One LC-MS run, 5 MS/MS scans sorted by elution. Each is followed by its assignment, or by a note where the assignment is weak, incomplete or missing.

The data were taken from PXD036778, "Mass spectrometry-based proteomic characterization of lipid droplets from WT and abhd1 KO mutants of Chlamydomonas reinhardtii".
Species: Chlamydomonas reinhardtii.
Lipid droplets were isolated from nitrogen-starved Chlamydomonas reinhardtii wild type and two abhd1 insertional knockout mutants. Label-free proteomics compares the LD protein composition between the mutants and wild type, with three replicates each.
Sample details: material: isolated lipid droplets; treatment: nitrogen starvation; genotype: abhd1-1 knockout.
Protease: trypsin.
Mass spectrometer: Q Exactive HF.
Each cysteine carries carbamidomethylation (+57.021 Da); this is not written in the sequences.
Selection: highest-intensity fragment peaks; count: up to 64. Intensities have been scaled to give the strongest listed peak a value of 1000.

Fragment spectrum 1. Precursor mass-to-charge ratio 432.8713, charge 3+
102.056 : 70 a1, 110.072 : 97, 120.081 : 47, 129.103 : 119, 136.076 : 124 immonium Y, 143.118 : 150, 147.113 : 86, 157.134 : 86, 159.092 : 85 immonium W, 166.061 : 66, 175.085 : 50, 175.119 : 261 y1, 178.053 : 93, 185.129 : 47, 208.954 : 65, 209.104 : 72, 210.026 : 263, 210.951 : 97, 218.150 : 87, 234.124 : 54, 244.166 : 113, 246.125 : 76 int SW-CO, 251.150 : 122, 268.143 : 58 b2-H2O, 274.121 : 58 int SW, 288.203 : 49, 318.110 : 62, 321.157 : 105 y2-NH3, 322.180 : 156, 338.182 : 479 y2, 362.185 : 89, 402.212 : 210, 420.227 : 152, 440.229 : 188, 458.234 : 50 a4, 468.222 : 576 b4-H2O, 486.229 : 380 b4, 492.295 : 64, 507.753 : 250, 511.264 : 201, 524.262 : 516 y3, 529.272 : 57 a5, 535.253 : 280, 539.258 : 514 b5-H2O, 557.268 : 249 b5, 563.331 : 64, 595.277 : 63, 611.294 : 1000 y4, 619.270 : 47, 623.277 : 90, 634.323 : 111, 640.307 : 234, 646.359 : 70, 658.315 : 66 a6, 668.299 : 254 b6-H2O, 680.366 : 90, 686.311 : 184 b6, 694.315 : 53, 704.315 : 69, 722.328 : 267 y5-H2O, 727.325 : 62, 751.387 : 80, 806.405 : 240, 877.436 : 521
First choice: [+42.0106]-SRAEAESWYR
Estimated confidence: highly likely
PTMs: acetylation on the N-terminus
Theoretical neutral mass: 1295.5895 Da
Precursor mass error: +2.0 ppm
Explained intensity: 51%
Observed mass: 1295.592 Da

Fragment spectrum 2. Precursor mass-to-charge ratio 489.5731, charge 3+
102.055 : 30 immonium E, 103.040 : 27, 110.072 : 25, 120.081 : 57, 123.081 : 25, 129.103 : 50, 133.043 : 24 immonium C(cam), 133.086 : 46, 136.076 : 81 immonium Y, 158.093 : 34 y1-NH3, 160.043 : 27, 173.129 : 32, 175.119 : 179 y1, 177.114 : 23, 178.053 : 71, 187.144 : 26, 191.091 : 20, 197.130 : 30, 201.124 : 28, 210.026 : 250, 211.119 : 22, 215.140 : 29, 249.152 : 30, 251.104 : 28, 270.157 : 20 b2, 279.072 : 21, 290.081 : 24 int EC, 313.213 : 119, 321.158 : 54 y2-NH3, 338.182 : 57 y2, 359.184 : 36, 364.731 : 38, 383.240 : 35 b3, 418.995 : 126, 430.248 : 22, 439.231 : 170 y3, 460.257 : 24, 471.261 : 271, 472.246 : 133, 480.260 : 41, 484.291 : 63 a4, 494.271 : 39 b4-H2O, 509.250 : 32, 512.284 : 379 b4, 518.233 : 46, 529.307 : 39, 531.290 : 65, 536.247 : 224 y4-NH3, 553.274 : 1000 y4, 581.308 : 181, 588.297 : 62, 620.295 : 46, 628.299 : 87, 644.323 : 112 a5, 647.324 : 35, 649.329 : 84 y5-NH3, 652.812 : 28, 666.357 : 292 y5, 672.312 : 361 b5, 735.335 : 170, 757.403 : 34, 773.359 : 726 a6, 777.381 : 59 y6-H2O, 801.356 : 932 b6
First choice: [+42.0106]-ARLECEINTYR
Estimated confidence: highly likely
PTMs: acetylation on the N-terminus
Theoretical neutral mass: 1465.6984 Da
Precursor mass error: -0.6 ppm
Explained intensity: 67%
Observed mass: 1465.697 Da

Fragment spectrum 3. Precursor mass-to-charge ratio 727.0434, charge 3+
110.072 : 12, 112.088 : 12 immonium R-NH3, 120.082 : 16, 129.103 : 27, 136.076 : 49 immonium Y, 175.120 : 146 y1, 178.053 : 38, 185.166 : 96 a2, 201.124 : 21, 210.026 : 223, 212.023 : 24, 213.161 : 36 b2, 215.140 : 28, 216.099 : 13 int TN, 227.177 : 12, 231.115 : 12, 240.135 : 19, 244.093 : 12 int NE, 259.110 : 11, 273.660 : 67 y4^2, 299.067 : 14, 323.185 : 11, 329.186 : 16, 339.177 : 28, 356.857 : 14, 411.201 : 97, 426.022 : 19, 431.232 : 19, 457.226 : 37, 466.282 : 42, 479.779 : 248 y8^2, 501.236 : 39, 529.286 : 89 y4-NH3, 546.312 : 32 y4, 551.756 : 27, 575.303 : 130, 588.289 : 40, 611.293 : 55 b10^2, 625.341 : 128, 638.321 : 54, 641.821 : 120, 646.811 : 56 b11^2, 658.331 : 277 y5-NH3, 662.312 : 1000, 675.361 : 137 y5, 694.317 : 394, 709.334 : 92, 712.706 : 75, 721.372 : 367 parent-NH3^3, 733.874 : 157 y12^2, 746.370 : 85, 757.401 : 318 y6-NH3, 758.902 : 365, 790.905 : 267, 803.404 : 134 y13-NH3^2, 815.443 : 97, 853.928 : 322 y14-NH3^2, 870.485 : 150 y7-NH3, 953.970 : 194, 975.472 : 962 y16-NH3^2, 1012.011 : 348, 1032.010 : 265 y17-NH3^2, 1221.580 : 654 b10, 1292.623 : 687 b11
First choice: VLNETRSQ[+0.9840]YEALVETNRR
Estimated confidence: about even
Competing matches: VLN[+0.9840]ETRSQYEALVETNRR, less likely
Same sequence; the site is what is uncertain.
Observed mass: 2178.108 Da

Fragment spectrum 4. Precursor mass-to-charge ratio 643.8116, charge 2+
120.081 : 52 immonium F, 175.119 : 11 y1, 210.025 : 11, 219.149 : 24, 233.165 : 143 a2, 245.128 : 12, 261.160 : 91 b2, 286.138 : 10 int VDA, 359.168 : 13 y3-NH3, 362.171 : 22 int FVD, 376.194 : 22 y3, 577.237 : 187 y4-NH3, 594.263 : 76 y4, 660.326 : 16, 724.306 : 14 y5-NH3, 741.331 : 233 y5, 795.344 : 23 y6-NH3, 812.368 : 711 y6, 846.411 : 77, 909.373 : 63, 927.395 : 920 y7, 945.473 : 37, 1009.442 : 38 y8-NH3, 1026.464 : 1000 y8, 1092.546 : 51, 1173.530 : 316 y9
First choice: IFVDAFW[+31.9898]NSR
Estimated confidence: highly likely
PTMs: dioxidation on W7
Theoretical neutral mass: 1285.6091 Da
Precursor mass error: -0.4 ppm
Explained intensity: 93%
Taxon: Chlamydomonas reinhardtii
Observed mass: 1285.609 Da

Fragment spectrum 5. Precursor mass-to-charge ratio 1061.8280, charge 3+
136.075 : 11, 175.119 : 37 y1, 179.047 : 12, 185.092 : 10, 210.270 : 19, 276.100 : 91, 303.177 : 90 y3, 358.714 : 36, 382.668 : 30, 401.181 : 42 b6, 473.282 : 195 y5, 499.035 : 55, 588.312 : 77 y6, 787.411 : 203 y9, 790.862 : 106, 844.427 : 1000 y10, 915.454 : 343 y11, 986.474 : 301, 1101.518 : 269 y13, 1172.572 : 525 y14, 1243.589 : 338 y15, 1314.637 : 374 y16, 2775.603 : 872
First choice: SGGGAAM[+15.9949]AFSNTGLTTSAAGAAAAADAAGGAADAVGAR picked at isotope +1
Estimated confidence: more likely than not
Competing matches: SGGGAAM[+15.9949]AFSN[+0.9840]TGLTTSAAGAAAAADAAGGAADAVGAR, less likely
A deamidated peptide is hard to tell from a heavier isotope of the unmodified one.
Taxon: Chlamydomonas reinhardtii
Observed mass: 3182.462 Da (M+1 peak)